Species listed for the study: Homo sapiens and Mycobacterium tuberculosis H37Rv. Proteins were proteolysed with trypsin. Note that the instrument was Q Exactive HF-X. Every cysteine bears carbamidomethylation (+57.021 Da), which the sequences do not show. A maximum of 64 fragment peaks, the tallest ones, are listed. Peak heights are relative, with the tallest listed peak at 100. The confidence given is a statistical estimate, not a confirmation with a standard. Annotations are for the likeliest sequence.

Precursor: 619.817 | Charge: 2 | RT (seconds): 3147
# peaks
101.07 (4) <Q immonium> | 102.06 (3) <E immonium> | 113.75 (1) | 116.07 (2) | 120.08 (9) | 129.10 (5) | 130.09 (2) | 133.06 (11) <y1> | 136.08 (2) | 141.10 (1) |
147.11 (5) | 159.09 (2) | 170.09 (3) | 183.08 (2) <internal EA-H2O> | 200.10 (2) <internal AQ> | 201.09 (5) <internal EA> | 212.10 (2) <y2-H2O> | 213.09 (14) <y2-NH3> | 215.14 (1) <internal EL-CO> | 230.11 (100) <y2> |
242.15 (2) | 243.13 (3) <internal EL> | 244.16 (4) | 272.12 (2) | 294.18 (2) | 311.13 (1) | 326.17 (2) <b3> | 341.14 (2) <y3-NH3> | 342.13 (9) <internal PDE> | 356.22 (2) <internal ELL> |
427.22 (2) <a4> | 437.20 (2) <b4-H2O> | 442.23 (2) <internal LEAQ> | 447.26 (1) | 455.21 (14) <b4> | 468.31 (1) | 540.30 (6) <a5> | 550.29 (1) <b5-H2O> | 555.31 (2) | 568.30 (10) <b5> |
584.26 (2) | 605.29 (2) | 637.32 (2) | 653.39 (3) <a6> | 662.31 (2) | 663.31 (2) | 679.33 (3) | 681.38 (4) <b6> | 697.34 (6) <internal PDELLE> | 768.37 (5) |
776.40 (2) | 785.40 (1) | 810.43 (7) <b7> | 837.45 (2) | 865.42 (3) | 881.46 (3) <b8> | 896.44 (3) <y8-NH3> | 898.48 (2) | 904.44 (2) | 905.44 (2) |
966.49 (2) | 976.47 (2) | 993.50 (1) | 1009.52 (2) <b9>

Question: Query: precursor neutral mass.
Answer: Using (m/z − 1.00728) × 2, the mass is 1237.619 Da.

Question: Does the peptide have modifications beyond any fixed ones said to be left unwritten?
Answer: No modifications to list.

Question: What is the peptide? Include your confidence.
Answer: LPDELLEAQPN, almost certain

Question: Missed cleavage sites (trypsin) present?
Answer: Count: 0.

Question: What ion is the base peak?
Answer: The signal at m/z 230.11 corresponds to y2, namely the last 2 residues (PN), charge 1+.

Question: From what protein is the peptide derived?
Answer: DNA-directed RNA polymerase subunit beta (rpoB, P9WGY9, Mycobacterium tuberculosis), residues 959 to 969.

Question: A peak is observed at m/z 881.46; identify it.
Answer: m/z: 881.46 | Ion: b8 | Description: the first 8 residues (LPDELLEA), charge 1+